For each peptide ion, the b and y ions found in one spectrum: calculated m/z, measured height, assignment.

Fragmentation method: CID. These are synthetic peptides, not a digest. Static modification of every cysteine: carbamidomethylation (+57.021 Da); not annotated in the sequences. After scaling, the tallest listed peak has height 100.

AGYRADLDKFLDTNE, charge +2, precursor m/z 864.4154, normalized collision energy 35
262.103	3	y2
363.151	9	y3
431.706	2	b8++
433.716	1	y7++
448.230	13	b4
478.178	6	y4
491.230	3	y8++
495.754	4	b9++
519.267	7	b5
547.772	2	y9++
569.288	18	b10++
591.262	11	y5
605.285	4	y10++
625.830	23	b11++
634.294	100	b6
683.344	82	b12++
718.854	4	y12++
733.867	17	b13++
738.330	17	y6
747.378	46	b7
790.889	46	b14++
800.386	15	y13++
828.897	4	y14++
866.425	5	y7
981.452	11	y8
990.500	69	b9
1094.536	33	y9
1137.569	28	b10
1209.563	3	y10
1250.653	57	b11
1280.600	4	y11
1365.680	42	b12
1466.727	3	b13

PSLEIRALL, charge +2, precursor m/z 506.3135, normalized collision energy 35
185.092	19	b2
245.186	6	y2
298.176	6	b3
316.223	2	y3
348.706	11	b6++
384.224	23	b7++
414.271	3	y7++
427.219	99	b4
440.766	100	b8++
472.324	23	y4
540.303	7	b5
585.408	47	y5
696.404	14	b6
714.451	48	y6
767.441	18	b7
827.535	61	y7
880.525	14	b8
914.567	31	y8

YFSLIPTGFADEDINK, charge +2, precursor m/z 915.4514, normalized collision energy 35
311.139	1	b2
398.171	2	b3
511.255	5	b4
603.786	3	y11++
618.309	3	y5
624.339	18	b5
660.328	2	y12++
733.336	1	y6
760.386	3	y14++
804.373	2	y7
1008.463	2	y9
1026.530	1	b9
1109.511	1	y10
1206.564	100	y11
1319.648	6	y12